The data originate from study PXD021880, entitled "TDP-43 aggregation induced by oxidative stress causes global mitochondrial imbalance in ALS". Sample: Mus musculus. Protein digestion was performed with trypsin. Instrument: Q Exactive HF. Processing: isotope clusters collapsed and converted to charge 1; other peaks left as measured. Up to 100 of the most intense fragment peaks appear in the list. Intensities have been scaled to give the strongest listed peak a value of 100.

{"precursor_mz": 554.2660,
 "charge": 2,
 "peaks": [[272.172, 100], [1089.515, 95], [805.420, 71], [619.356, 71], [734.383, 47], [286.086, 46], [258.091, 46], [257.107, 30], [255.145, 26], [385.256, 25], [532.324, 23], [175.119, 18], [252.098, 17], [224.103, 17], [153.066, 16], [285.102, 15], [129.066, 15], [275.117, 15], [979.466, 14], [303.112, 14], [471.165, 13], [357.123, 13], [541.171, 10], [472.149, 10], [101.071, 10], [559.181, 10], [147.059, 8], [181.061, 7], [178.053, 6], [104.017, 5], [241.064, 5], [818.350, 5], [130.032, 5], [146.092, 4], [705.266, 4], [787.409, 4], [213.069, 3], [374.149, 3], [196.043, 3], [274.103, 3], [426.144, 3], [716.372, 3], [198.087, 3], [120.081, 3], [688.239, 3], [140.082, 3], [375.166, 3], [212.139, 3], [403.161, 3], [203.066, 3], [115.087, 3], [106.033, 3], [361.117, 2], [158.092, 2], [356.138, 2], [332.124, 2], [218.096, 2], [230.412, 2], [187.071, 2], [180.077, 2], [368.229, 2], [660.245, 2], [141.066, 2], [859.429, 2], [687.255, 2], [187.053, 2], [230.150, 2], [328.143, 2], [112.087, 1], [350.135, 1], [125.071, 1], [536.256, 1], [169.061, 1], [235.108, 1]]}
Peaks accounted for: 175.119 (y1); 272.172 (y2); 385.256 (y3); 532.324 (y4); 619.356 (y5); 734.383 (y6); 805.420 (y7); 979.466 (y8); 303.112 (b2); 374.149 (b3); 158.092 (y1-NH3); 255.145 (y2-NH3); 368.229 (y3-NH3); 716.372 (y6-H2O); 787.409 (y7-H2O); 285.102 (b2-H2O); 286.086 (b2-NH3); 356.138 (b3-H2O); 357.123 (b3-NH3); 471.165 (b4-H2O); 472.149 (b4-NH3); 559.181 (b5-NH3); 705.266 (b6-H2O); 818.350 (b7-H2O); 101.071 (a1); 275.117 (a2); 187.071 (AD internal); 203.066 (DS internal); 235.108 (SF internal); 274.103 (ADS internal); 332.124 (DSF-H2O internal); 350.135 (DSF internal); 361.117 (C(pam)AD internal); 112.087 (imm(R-NH3)); 120.081 (imm(F))
Shortlist:
* QC(pam)ADSFIPR (fairly high)
PTMs: propionamide on C2
Molecular formula: C47H74N14O15S
Monoisotopic mass: 1106.5179 Da
Explained intensity: 63%
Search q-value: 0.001
Order taken from the database: none